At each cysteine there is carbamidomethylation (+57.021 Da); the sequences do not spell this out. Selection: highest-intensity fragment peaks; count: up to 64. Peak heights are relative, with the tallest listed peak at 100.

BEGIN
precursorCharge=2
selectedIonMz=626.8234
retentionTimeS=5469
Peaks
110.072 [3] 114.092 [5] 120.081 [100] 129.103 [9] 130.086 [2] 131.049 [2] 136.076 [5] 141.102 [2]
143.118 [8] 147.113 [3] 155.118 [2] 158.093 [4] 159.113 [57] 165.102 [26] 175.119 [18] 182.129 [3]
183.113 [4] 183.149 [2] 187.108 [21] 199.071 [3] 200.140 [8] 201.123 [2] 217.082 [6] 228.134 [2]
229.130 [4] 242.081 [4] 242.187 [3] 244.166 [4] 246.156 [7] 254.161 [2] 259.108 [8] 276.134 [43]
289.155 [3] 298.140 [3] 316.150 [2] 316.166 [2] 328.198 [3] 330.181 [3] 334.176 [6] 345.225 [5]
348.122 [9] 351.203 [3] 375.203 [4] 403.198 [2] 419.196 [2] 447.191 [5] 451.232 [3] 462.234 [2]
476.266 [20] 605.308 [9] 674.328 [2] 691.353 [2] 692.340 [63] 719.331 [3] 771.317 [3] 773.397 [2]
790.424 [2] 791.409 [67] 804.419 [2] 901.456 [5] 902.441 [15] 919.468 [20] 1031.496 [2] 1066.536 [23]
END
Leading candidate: SVFQVSQ[Deamidated]MVAR
Reliability: 0.99
Mods: deamidation on Q7
Formula: C54H89N15O17S
Mass error: +3.3 ppm
Intensity explained: 81%
Protein: Carbonyl reductase [NADPH] 2 (Cbr2, P08074)
Position in protein: 110-120
Organism: Mus musculus
Measured neutral mass: 1251.632 Da
Residues the ladder does not order: S1-V2
Peak labels: {"imm. F": 120.081, "y1-NH3": 158.093, "a2": 159.113, "y1": 175.119, "b2": 187.108, "int SQ[Deamidated]-H2O": 199.071, "int QV-CO": 200.140, "int SQ[Deamidated]": 217.082, "int QV": 228.134, "y2-NH3": 229.130, "y2": 246.156, "int FQ": 276.134, "int VSQ[Deamidated]-H2O": 298.140, "int VSQ[Deamidated]": 316.150, "b3-H2O": 316.166, "y3-NH3": 328.198, "b3": 334.176, "y3": 345.225, "int SQ[Deamidated]M": 348.122, "int VFQ": 375.203, "int VSQ[Deamidated]M": 447.191, "y8-H2O++": 451.232, "b4": 462.234, "y4": 476.266, "y5": 605.308, "y6-H2O": 674.328, "y6": 692.340, "y7-H2O": 773.397, "y7": 791.409, "y8-H2O": 901.456, "y8-NH3": 902.441, "y8": 919.468, "y9": 1066.536}

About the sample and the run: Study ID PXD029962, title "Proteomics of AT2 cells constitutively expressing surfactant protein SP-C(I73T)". Sample from Mus musculus. Proteomic comparison of isolated lung alveolar type 2 cells from postnatal day 21 mice. Mice carry the surfactant protein C I73T knock-in mutation, with or without AT2-specific Emc3 deletion, and are compared with controls. The aim is to see how Emc3 loss changes the proteome altered by the mutation. Proteins were cut into peptides with trypsin. Instrument and fragmentation method: Q Exactive HF, HCD.